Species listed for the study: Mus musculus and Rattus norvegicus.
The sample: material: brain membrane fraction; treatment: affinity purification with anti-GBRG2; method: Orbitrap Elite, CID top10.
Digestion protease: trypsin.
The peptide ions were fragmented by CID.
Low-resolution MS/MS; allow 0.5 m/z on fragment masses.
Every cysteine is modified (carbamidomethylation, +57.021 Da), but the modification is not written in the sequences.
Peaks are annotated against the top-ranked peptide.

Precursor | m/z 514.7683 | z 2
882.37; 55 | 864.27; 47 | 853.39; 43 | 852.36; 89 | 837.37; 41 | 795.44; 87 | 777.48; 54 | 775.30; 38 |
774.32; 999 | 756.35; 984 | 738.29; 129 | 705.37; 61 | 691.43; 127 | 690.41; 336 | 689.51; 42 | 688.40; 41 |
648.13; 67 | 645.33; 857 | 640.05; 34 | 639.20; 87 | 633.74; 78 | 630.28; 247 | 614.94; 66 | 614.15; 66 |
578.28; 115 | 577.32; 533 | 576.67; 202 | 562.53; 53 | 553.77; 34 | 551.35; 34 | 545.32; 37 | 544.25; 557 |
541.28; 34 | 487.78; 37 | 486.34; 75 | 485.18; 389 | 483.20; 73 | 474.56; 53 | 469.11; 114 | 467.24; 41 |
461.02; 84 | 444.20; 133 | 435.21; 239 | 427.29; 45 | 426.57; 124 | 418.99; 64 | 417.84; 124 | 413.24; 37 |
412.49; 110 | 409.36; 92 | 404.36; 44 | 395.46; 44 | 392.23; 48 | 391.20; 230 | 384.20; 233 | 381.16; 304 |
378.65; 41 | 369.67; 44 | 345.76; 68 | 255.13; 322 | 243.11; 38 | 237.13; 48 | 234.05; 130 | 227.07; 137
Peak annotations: 234.05 -> y2; 381.16 -> y3; 544.25 -> y4; 645.33 -> y5; 774.32 -> y6; 444.20 -> y7 2+; 255.13 -> b2; 384.20 -> b3; 485.18 -> b4; 795.44 -> b6; 882.37 -> b7; 435.21 -> y7-H2O 2+; 237.13 -> b2-H2O; 467.24 -> b4-H2O; 630.28 -> b5-H2O; 227.07 -> a2; 486.34 -> b4 13C; 545.32 -> y4 13C; 775.30 -> y6 13C
Rank 1: [+27.9949]-LIETYFSK
Posterior probability: 90%
Molecular formula: C49H73N9O15
Precursor mass error: -0.5 ppm
Bonds covered: 7 of 7
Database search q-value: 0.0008